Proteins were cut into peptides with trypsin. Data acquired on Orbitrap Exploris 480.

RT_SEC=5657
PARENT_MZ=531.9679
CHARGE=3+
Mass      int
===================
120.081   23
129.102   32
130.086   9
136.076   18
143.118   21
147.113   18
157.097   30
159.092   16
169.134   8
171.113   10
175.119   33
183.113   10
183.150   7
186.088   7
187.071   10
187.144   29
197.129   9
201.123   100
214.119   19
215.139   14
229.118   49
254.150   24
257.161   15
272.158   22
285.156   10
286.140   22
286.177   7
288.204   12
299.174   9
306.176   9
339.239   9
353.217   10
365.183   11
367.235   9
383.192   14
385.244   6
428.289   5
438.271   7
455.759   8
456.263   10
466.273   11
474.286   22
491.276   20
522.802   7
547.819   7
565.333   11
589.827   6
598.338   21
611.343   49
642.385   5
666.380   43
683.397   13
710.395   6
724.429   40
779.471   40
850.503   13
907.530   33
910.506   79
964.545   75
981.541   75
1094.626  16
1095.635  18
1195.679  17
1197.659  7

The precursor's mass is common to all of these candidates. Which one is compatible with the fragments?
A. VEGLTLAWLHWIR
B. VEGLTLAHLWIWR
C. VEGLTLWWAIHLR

A
Series b and y, matched ions: 18 for A, 14 for B and 12 for C.

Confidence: 99%
Peak annotations:
143.118: int(GL-CO)
159.092: imm W
171.113: int(GL)
175.119: y1+
187.071: int(EG)
187.144: int(LT-CO)
197.129: int(LT-H2O)
201.123: a2+
215.139: int(LT)
229.118: b2+
286.140: b3+
286.177: int(TLA)
288.204: y2+
306.176: y4++
385.244: int(GLTL)
455.759: y6++
474.286: y3+
491.276: y7++
547.819: y8++
589.827: y9-NH3++
598.338: y9++
611.343: y4+
666.380: b7-H2O+
683.397: y11++
710.395: b12++
724.429: y5+
910.506: y6+
981.541: y7+
1094.626: y8+
1095.635: y8+ 13C
1195.679: y9+
Probable second peptide in the scan: VGGALTVTAFK, 2+, precursor 532.31. Ions: y1+ 147.113, b2+ 157.097, b3+ 214.119, b4+ 285.156, y5+ 565.333, y7+ 779.471, y8+ 850.503, y9+ 907.530, y10+ 964.545